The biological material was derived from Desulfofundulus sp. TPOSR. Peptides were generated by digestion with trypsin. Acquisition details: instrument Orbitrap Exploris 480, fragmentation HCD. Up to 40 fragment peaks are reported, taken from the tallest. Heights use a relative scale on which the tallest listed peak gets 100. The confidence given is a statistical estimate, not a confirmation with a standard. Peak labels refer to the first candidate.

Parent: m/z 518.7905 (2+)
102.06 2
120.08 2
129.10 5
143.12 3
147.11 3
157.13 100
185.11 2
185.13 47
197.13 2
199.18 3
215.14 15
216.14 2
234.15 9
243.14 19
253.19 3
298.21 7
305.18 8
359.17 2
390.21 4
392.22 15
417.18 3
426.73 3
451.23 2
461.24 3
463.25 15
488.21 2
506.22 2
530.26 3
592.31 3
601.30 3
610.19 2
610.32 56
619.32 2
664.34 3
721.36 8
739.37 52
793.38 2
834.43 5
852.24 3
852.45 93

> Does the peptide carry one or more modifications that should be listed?
No, none.

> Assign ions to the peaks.
y(1) 147.11; y(2) 234.15; y(3) 305.18; y(4) 392.22; y(5) 463.25; y(6) 610.32; y(7) 739.37; y(8) 852.45; y(8) 2+ 426.73; b(2) 185.13; b(3) 298.21; y(1)-H2O 129.10; y(6)-H2O 592.31; y(7)-H2O 721.36; y(8)-H2O 834.43; a(2) 157.13; LE-CO internal 215.14; LE internal 243.14; LEF internal 390.21; LEFA internal 461.24; imm. E 102.06; imm. F 120.08

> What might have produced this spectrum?
AILEFASASK (99%)